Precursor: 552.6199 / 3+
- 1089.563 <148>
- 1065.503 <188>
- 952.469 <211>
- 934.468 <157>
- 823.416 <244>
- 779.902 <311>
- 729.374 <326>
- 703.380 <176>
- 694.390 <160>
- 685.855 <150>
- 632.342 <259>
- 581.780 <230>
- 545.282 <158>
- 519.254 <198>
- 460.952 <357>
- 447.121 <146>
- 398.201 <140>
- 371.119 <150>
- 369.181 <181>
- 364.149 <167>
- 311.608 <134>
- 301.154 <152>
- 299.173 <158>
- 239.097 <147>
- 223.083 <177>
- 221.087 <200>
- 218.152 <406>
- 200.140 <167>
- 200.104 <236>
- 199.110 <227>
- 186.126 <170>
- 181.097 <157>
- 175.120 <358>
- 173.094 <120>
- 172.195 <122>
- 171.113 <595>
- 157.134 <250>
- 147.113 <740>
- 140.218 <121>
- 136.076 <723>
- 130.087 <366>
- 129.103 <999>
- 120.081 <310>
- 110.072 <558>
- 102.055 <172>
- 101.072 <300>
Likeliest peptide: PTAQVAHQEAEYLAK
Assignment confidence: 0.99
Mods: none; Formula: C73H114N20O24; Mass error: +3.9 ppm; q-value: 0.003; Protein's organism: Saccharomyces cerevisiae; Observed mass: 1654.838 Da; Specificity: one end was not made by the enzyme; Order not shown by the fragments: A3-Q4, V5-Q8, A10-E11, Y12-L13
Peak labels:
y1 +K 147.113
y2 +A 218.152
y6 694.390
y7 +E 823.416
y13^2+ 729.374
y14^2+ +T 779.902
b2 +PT 199.110
b4 +AQ 398.201
b11^2+ 581.780
y1-H2O 129.103
y1-NH3 130.087
y2-H2O 200.140
y8-NH3 934.468
b2-H2O 181.097
a2 171.113
int TA 173.094
int AQ 200.104
int AQV 299.173
int TAQ 301.154
int AEY 364.149
Q immonium 101.072
E immonium 102.055
H immonium 110.072
Y immonium 136.076

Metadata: The sample originates from Saccharomyces cerevisiae. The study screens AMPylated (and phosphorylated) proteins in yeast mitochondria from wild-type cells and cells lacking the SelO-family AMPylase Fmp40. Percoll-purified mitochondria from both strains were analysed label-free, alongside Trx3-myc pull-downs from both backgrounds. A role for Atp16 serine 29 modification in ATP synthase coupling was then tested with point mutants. Recorded for this sample: material: mitochondria; genotype: wild type; method: Orbitrap Exploris 480, DDA positive mode. The peptides come from proteins digested with trypsin. How were the ions fragmented? By HCD.